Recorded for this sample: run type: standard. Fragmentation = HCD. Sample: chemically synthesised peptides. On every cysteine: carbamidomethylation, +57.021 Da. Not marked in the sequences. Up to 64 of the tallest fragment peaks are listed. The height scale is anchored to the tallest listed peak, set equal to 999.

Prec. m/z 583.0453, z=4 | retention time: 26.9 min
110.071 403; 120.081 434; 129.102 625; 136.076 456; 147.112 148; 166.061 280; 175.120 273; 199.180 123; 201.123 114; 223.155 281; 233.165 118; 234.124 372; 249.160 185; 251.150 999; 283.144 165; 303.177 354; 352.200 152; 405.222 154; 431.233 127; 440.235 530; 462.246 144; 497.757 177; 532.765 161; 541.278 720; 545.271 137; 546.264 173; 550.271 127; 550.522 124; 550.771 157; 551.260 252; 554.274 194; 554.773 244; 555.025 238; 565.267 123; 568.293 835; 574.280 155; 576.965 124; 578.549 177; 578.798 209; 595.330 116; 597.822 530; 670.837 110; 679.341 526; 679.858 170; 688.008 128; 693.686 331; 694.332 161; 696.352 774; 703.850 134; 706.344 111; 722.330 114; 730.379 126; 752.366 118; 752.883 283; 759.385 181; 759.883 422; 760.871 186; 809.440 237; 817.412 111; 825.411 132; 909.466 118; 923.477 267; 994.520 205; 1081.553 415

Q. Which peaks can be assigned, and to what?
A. y1 at 175.120, y2 at 303.177, y3 at 440.235, y4 at 568.293, y5 at 696.352, y6 at 809.440, y6++ at 405.222, y7 at 923.477, y7++ at 462.246, y8 at 994.520, y8++ at 497.757, y9 at 1081.553, y9++ at 541.278, y10++ at 597.822, y11++ at 679.341, y12++ at 752.883, y15++ at 909.466, y17+++ at 693.686, y18++++ at 554.773, b2 at 251.150, b3 at 352.200, b7 at 825.411, b12++ at 703.850, b13++ at 760.871, b14++ at 817.412, b14+++ at 545.271, y4-NH3 at 551.260, y9-NH3++ at 532.765, y11-NH3++ at 670.837, b13-NH3++ at 752.366, a2 at 223.155, precursor-H2O++++ at 578.549, precursor-NH3++++ at 578.798, int IS at 201.123, H immonium at 110.071, F immonium at 120.081, Y immonium at 136.076, y18++++ 13C at 555.025

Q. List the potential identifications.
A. LHTCGKQFYISANLQQHQR
Chance of being right: 99%